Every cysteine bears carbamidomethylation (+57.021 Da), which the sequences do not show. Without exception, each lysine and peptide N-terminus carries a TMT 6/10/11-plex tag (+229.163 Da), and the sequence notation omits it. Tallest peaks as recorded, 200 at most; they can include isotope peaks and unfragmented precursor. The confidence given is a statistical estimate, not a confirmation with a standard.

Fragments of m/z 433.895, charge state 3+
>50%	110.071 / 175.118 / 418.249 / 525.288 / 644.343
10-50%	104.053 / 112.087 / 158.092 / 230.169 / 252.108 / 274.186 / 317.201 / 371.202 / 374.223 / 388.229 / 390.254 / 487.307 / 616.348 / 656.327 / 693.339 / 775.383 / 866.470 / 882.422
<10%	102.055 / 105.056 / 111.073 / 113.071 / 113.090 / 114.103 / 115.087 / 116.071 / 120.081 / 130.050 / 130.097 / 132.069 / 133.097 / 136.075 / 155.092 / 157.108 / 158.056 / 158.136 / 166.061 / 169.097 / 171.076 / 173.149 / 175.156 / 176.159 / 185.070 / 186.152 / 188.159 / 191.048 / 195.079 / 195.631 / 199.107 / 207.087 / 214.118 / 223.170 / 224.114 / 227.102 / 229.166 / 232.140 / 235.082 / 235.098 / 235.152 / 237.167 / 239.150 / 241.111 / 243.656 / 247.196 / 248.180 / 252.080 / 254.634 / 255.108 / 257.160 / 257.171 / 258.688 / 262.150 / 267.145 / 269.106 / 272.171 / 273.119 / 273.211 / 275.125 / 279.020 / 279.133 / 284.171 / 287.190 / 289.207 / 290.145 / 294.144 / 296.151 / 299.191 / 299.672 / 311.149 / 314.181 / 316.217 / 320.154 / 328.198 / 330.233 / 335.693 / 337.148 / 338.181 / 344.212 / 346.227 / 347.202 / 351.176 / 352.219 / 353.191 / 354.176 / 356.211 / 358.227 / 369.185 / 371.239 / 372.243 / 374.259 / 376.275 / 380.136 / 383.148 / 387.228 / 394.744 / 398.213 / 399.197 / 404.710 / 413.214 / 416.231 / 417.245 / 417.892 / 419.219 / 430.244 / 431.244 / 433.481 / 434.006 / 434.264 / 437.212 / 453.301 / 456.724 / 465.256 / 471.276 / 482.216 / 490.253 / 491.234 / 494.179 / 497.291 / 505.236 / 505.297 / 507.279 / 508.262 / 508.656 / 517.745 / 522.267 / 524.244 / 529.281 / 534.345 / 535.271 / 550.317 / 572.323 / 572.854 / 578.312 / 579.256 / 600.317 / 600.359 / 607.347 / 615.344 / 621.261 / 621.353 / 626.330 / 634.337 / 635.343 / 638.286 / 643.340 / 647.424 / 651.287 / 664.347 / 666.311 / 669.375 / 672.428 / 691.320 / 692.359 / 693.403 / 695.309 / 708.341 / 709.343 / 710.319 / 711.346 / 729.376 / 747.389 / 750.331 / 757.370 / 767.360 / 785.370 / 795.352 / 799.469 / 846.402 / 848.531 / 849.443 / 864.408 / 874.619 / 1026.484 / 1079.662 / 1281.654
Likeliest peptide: STPEMHNVR
Match probability: 0.99
Modified residues: only the fixed ones; Formula: C51[13C]4H91N16[15N]O17S; Calculated monoisotopic mass: 1298.6604 Da; Share of listed intensity explained: 68%; Bonds covered: 8 of 8; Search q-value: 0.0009; Precursor neutral mass: 1298.663 Da
Explained peaks: immonium H at 110.071; y4 at 525.288; b2 at 418.249; y1 at 175.118; b4 at 644.343; y3 at 388.229; immonium M at 104.053; y5 at 656.327; tag ion at 230.169; a4 at 616.348; y1-NH3 at 158.092; b1 at 317.201; a3 at 487.307; b5 at 775.383; immonium R-NH3 at 112.087; a2 at 390.254; y2 at 274.186; y3-NH3 at 371.202; y7 at 882.422; HN internal at 252.108; MH internal at 269.106; y6 at 785.370; a5 at 747.389; y6-H2O at 767.360; NV internal at 214.118; PE internal at 227.102; y4-NH3 at 508.262; TP internal at 199.107; HNV internal at 351.176; MHN internal at 383.148; MH-CO internal at 241.111; immonium E at 102.055; immonium H isotope at 111.073; a1 at 289.207; y5-NH3 2+ at 320.154; b6 2+ at 456.724; b7 at 1026.484; y1-H2O at 157.108; y2-NH3 at 257.160; b5-H2O at 757.370; y4-NH3 2+ at 254.634; b3-H2O at 497.291; MHNV internal at 482.216; immonium R-NH3 isotope at 113.090; immonium M isotope at 105.056; b4-H2O at 626.330; b7-NH3 2+ at 505.236; y7-H2O at 864.408; HN-CO internal at 224.114; y4-H2O at 507.279

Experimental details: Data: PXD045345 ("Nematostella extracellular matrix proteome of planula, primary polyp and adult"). The sample was prepared from Nematostella vectensis. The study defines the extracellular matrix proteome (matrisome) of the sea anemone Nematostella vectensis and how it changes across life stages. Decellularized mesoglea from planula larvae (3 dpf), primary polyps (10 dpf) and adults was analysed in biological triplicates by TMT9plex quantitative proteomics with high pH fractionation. Sample details: material: decellularized mesoglea (extracellular matrix). Proteins were proteolysed with trypsin. Recorded on Q Exactive.